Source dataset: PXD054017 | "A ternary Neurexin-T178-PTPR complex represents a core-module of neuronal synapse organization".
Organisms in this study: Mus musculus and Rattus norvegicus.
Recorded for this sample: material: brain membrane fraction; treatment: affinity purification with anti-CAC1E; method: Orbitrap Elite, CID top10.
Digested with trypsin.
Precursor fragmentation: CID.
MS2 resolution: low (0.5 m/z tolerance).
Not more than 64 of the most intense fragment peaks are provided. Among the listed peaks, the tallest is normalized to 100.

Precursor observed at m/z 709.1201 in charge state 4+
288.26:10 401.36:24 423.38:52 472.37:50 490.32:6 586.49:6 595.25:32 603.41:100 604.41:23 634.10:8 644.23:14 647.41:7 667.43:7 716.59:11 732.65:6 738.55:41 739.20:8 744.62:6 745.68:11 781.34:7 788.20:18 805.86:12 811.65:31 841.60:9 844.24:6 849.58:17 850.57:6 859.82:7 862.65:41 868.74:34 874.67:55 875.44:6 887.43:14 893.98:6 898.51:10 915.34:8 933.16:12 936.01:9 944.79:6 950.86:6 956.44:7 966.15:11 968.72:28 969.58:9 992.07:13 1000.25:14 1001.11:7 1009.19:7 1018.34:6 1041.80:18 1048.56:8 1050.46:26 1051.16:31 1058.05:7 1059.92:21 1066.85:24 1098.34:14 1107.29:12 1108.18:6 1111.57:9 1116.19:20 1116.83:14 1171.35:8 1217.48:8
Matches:
  LVLMNMPVAEDMTVHFTSTLMALIR: 99%
Modified residues: none
Monoisotopic mass: 2832.4410 Da
Precursor mass error: +3.6 ppm
Backbone bonds with an ion: 14 of 24
Observed mass: 2832.451 Da
Residues the ladder does not order: L1-V2, L3-M6, D11-M12, T13-H15, T17-T19, I24-R25
What each peak is: 288.26 (y2), 401.36 (y3), 472.37 (y4), 586.49 (y5-NH3), 603.41 (y5), 604.41 (y5 isotope), 716.59 (y6), 745.68 (y13^2+), 781.34 (b7-H2O), 841.60 (b15^2+), 868.74 (y15^2+), 874.67 (y23^3+), 898.51 (b8), 915.34 (b16^2+), 933.16 (y16^2+), 968.72 (y17^2+), 1000.25 (b18-H2O^2+), 1018.34 (y18^2+), 1059.92 (b19^2+), 1066.85 (y19^2+), 1107.29 (b20-H2O^2+), 1116.19 (b20^2+), 1217.48 (b22^2+)